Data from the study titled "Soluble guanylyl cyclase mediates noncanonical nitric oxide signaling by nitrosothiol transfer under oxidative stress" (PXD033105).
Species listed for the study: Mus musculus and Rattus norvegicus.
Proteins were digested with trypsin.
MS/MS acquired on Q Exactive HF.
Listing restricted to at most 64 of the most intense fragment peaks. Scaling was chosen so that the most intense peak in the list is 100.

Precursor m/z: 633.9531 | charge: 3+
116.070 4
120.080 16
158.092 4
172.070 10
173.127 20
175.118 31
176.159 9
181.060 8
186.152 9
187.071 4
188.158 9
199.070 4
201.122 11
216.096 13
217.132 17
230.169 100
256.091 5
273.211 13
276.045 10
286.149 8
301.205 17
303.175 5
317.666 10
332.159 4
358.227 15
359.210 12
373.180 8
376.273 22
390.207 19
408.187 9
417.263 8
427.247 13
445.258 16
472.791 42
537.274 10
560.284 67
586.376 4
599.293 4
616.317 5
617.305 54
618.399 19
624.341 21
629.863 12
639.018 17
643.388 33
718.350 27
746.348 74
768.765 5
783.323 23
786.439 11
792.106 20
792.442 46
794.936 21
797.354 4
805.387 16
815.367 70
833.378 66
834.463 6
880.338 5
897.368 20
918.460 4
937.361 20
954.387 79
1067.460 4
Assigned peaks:
mz,ion
175.118,y1 +R
303.175,y2 +Q
390.207,y3 +S
537.274,y4 +F
317.666,y5^2 +P
783.323,y6 +C[Methylthio]
897.368,y7 +N
954.387,y8 +G
1067.460,y9 +I
301.205,b1 +[TMT6plex]-A
358.227,b2 +G
445.258,b3 +S
560.284,b4 +D
617.305,b5 +G
746.348,b6 +E
833.378,b7 +S
158.092,y1-NH3
286.149,y2-NH3
373.180,y3-NH3
616.317,y5-H2O
880.338,y7-NH3
937.361,y8-NH3
427.247,b3-H2O
599.293,b5-H2O
815.367,b7-H2O
273.211,a1
417.263,a3
718.350,a6
805.387,a7
172.070,int. GN
173.127,int. SI-CO
187.071,int. GE
201.122,int. SI
216.096,int. SQ
332.159,int. PFS
120.080,imm. F
230.169,tag ion
Call: [TMT6plex]-AGSDGESIGNC[Methylthio]PFSQR
Match probability: 0.99
Elemental formula: C74[13C]4H123N22[15N]O28S2
Matched intensity: 70%
Backbone bonds with an ion: 15 of 15
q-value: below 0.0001
Residues the ladder does not order: none